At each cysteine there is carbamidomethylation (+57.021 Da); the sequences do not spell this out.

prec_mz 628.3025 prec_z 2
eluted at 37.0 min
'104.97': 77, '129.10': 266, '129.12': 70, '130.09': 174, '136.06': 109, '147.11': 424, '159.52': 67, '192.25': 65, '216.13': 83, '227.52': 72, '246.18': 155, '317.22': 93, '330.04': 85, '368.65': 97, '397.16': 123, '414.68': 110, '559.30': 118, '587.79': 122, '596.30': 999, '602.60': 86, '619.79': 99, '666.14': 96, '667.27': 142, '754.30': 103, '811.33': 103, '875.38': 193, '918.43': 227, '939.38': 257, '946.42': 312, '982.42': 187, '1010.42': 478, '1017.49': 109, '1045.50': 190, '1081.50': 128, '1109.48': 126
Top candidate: RMM[Oxidation]MTSGQAVK (prob. 0.35); else RM[Oxidation]MMTSGQAVK (prob. 0.30); else RMMM[Oxidation]TSGQAVK (prob. 0.30)
Precursor neutral mass: 1254.590 Da
Annotated peaks under the best match:
precursor-CH4SO 2+ 596.30
b_9 1010.42
y_1 147.11
b_9-CH4SO 946.42
y_1-H2O 129.10
b_8 939.38
b_8-CH4SO 875.38
a_9 982.42
y_1-NH3 130.09
y_2 246.18
b_5 667.27
y_10-H2O 1081.50
b_10 1109.48
b_7-H2O 2+ 397.16
b_6 754.30
b_7 811.33
precursor-NH3 2+ 619.79
b_6-H2O 2+ 368.65
y_3 317.22

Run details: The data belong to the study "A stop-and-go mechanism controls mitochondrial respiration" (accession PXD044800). Species of origin: Saccharomyces cerevisiae. Sample details: material: mitochondria. Digestion: trypsin. Recorded on Orbitrap Exploris 480.